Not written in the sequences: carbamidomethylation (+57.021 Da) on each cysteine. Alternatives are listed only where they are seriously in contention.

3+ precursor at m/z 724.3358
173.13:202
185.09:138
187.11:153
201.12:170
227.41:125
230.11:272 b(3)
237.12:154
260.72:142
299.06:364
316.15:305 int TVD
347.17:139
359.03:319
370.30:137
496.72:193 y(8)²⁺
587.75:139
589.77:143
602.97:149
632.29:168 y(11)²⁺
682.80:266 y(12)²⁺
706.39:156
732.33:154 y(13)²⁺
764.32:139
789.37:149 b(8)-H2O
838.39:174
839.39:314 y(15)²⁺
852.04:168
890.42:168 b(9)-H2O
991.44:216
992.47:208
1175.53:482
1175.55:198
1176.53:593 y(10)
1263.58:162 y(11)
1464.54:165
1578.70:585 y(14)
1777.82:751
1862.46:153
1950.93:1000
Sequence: AGTYTVDVTSPSPEN[+0.9840]CTSRK, 80%; or none of these, 20%

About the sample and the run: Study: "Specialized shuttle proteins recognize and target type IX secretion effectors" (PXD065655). Derived from Flavobacterium johnsoniae. Experimental condition: strain: CJ1827 (streptomycin-resistant derivative of ATCC 17061); material: cell lysate; medium: Casitone Yeast Extract (CYE); extract: anti-GFP co-immunoprecipitation after DSSO cross-linking. Cleavage enzyme: trypsin. Instrument = Q Exactive Plus. Charge deconvolution was applied to those fragments whose charge was readable.